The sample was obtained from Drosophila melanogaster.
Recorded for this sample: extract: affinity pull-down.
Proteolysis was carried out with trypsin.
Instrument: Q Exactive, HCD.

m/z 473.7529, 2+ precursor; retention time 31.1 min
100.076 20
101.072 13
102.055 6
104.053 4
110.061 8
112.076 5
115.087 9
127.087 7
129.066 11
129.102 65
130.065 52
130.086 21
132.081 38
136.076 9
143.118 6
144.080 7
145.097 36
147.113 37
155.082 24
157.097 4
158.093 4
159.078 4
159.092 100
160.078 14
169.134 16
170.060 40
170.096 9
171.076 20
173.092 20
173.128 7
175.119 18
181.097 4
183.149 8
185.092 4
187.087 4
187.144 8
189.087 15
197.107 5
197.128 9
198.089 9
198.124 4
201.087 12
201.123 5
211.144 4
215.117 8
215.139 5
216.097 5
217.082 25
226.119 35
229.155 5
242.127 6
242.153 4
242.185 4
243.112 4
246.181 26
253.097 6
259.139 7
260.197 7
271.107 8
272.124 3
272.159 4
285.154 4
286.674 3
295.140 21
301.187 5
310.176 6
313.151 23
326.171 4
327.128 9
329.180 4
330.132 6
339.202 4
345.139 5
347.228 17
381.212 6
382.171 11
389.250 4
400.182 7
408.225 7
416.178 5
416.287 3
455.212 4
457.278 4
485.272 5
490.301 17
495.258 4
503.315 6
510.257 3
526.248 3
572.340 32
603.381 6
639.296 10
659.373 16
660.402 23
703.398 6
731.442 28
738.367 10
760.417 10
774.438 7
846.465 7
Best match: WTSPQSIK
Confidence in the match: 0.99
Modified residues: none
Formula: C43H67N11O13
Backbone bonds with an ion: 6 of 7
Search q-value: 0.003
Protein: Multifunctional fusion protein (P5CDh1, Q8T3P0)
Position in protein: 551-558
Observed mass: 945.491 Da
What each peak is: imm W = 159.092 | y1-H2O = 129.102 | y1 = 147.113 | y5 = 572.340 | y1-NH3 = 130.086 | y3 = 347.228 | y6 = 659.373 | imm Q = 101.072 | y7 = 760.417 | y2 = 260.197 | y2-H2O = 242.185 | y4-H2O = 457.278 | y5++ = 286.674